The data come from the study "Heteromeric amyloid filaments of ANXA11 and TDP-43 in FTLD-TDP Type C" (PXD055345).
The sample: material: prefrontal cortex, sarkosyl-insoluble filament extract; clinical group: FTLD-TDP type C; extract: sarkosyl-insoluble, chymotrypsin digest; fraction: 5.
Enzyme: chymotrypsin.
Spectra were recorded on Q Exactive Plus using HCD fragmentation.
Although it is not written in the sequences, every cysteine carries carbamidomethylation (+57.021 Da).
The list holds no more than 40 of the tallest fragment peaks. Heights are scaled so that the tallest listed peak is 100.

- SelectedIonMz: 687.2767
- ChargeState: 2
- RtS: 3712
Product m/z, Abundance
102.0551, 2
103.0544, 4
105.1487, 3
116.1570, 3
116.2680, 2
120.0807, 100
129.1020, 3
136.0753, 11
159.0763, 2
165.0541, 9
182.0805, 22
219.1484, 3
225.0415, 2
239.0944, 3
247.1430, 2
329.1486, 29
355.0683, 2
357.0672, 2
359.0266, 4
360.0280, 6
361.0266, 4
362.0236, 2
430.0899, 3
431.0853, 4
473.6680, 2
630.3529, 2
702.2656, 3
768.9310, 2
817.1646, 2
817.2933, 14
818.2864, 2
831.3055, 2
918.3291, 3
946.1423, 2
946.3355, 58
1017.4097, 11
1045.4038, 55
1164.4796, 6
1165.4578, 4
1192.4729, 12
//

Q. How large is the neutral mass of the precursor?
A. The expression (m/z − 1.00728) × 2 evaluates to 1372.539 Da.

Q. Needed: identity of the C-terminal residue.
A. Residue: tyrosine (Y).

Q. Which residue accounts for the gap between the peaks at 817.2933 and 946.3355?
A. The two peaks differ by 129.0422; this matches glutamate (E), residue mass 129.0426.

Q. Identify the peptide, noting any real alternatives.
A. DADRDEDEVFY [confident, 99%]

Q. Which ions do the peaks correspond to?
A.
- imm E, 102.0551
- imm F, 120.0807
- imm Y, 136.0753
- a2, 159.0763
- y1, 182.0805
- internal VF-CO, 219.1484
- internal VF, 247.1430
- y2, 329.1486
- b8^2, 473.6680
- b6, 702.2656
- b7, 817.2933
- b8, 946.3355
- a9, 1017.4097
- b9, 1045.4038
- a10, 1164.4796
- b10, 1192.4729

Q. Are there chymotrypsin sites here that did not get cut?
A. 1 left uncut: after F10.

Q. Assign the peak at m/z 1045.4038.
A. m/z 1045.4038 is due to b9, that is, the first 9 residues (DADRDEDEV), charge 1+.